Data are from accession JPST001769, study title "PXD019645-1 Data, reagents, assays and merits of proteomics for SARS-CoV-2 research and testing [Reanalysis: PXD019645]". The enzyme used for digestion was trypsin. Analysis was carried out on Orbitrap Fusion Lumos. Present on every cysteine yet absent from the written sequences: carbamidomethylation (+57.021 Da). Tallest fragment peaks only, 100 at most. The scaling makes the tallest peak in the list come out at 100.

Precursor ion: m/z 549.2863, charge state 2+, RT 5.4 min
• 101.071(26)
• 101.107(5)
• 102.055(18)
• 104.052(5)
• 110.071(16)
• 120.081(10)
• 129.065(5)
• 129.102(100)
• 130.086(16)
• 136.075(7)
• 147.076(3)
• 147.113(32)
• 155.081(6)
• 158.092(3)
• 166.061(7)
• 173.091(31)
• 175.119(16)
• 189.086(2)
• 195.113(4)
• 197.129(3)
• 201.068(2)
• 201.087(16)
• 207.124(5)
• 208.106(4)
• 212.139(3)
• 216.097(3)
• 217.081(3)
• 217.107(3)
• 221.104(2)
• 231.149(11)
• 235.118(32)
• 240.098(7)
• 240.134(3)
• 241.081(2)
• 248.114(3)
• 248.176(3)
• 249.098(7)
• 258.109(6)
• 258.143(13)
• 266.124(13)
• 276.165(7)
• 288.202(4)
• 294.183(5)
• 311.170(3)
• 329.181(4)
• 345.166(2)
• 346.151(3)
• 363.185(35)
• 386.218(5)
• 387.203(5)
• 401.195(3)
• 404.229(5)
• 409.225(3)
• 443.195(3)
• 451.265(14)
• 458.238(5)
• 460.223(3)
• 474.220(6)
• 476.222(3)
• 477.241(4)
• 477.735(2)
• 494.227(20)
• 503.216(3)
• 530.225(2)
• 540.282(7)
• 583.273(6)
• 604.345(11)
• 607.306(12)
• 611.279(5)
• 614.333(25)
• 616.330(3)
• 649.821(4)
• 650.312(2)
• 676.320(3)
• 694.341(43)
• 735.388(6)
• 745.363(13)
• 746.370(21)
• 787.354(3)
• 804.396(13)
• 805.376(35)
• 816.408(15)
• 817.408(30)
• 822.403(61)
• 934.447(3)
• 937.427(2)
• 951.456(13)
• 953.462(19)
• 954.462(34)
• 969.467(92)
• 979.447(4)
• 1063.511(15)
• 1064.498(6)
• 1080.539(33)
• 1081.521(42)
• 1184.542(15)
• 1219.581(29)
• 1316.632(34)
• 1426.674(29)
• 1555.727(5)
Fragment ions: 101.07 [imm Q], 101.11 [a1], 102.06 [imm E], 104.05 [imm M], 120.08 [imm F], 129.10 [y1-H2O], 130.09 [y1-NH3], 147.11 [y1], 248.18 [a2], 258.14 [y2-H2O], 276.17 [b2], 311.17 [internal-QSL-H2O], 329.18 [internal-QSL], 363.19 [y3], 386.22 [b3-H2O], 387.20 [b3-NH3], 404.23 [b3], 460.22 [internal-QSLM], 476.22 [y4-H2O], 494.23 [y4], 540.28 [p-H2O^2+], 604.35 [b5], 607.31 [y5], 694.34 [y6], 735.39 [b6], 804.40 [b7-H2O], 805.38 [b7-NH3], 822.40 [b7], 934.45 [b8-NH3], 951.46 [b8], 969.47 [y8]
Possible sequences:
#1 KFQSLMSEK (confidence 0.99)
Molecular formula: C48H80N12O15S; Precursor error: -0.6 ppm; Matched intensity: 47%; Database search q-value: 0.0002; Order taken from the database: none